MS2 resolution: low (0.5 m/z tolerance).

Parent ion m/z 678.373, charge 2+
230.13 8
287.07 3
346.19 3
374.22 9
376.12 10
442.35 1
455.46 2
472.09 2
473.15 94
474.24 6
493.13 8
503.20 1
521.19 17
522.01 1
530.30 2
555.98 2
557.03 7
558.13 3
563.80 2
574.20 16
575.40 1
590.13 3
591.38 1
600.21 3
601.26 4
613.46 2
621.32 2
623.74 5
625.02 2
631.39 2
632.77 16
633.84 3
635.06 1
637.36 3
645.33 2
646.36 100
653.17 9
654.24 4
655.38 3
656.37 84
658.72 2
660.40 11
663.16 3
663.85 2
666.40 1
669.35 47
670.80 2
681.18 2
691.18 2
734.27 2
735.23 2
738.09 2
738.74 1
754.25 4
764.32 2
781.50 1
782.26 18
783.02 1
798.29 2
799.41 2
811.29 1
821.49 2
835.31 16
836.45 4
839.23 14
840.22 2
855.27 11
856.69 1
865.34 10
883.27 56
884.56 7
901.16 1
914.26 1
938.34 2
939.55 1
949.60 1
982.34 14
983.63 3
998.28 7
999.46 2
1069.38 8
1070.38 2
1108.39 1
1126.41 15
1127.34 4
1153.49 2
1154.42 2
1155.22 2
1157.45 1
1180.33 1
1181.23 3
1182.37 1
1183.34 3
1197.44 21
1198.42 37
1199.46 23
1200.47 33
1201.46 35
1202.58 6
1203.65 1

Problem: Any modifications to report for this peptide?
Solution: Yes, it has a TMT 6/10/11-plex tag on the N-terminus, carbamidomethylation on C4 and a TMT 6/10/11-plex tag on K8.

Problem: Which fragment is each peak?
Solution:
- 376.12: y1 +K[TMT6plex]
- 473.15: y2 +P
- 574.20: y3 +T
- 835.31: y5 +C[Carbamidomethyl]T
- 982.34: y6 +F
- 1069.38: y7 +S
- 287.07: b1 +[TMT6plex]-G
- 374.22: b2 +S
- 521.19: b3 +F
- 782.26: b5 +C[Carbamidomethyl]T
- 883.27: b6 +T
- 663.16: b4-H2O
- 865.34: b6-H2O
- 346.19: a2
- 493.13: a3
- 653.17: a4
- 754.25: a5
- 855.27: a6
- 669.35: parent-H2O(2+)
- 474.24: y2 iso1
- 522.01: b3 iso1
- 836.45: y5 iso1
- 1070.38: y7 iso1

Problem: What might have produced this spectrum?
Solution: [TMT6plex]-GSFC[Carbamidomethyl]TTPK[TMT6plex]
Confidence in the match: 99%